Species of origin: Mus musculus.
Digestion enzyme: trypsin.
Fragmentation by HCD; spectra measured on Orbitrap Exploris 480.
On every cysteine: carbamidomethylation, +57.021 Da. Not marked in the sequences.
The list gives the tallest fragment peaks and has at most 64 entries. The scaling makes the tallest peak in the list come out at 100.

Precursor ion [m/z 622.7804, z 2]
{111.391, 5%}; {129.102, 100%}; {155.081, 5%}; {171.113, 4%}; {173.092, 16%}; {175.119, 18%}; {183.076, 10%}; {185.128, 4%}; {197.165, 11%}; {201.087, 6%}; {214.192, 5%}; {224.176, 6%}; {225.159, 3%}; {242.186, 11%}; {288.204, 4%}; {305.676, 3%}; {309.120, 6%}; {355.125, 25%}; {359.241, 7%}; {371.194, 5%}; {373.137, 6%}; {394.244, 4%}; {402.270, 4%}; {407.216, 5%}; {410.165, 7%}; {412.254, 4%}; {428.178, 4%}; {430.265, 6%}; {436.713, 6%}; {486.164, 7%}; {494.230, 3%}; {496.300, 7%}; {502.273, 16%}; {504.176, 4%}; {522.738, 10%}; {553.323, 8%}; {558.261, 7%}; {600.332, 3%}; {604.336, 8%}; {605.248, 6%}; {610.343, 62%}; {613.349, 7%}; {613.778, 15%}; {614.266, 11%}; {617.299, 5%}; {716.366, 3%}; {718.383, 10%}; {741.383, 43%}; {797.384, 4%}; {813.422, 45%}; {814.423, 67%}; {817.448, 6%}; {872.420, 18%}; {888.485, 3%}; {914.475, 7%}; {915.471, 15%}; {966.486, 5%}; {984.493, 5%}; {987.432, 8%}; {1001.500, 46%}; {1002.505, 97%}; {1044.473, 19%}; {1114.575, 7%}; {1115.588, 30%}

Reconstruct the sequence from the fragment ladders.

The precursor ion at m/z 622.7804 carries charge 2+, so its neutral mass is 1243.546 Da.

y ions in order from the C-terminus, measured from water plus a proton (19.018):
y1 175.119: +156.101 = R
y2 288.204: +113.085 = L/I
y3 359.241: +71.037 = A
y4 496.300: +137.059 = H
y5 553.323: +57.023 = G
y6 610.343: +57.020 = G
y7 741.383: +131.040 = M
y8 872.420: +131.037 = M
y10 1044.473: +172.053 = possibly D + G
From the final y ion to the full peptide (MH+): 200.08 = possibly A + E

b series read N-terminus first; origin at a proton (1.007):
b2 201.087: +200.080 = possibly A + E
b4 373.137: +172.050 = possibly D + G
b5 504.176: +131.039 = M

The steps fix <gap 200.080><gap 172.050>MMGGHALR, where a mass stands for residues that they leave open. L = Leu or Ile.

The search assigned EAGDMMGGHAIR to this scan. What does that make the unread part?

- EA: calculated 200.080, observed 200.080
- GD: calculated 172.048, observed 172.050
Its calculated mass is 1243.544 Da, and the precursor gives 1243.546.

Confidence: 99%
What each peak is: 173.092 = a(2); 175.119 = y(1); 183.076 = b(2)-H2O; 201.087 = b(2); 288.204 = y(2); 305.676 = y(6)²⁺; 355.125 = b(4)-H2O; 359.241 = y(3); 371.194 = y(7)²⁺; 373.137 = b(4); 436.713 = y(8)²⁺; 486.164 = b(5)-H2O; 494.230 = y(9)²⁺; 496.300 = y(4); 504.176 = b(5); 522.738 = y(10)²⁺; 553.323 = y(5); 558.261 = y(11)²⁺; 610.343 = y(6); 613.778 = precursor-H2O²⁺; 614.266 = precursor-NH3²⁺; 741.383 = y(7); 872.420 = y(8); 1044.473 = y(10)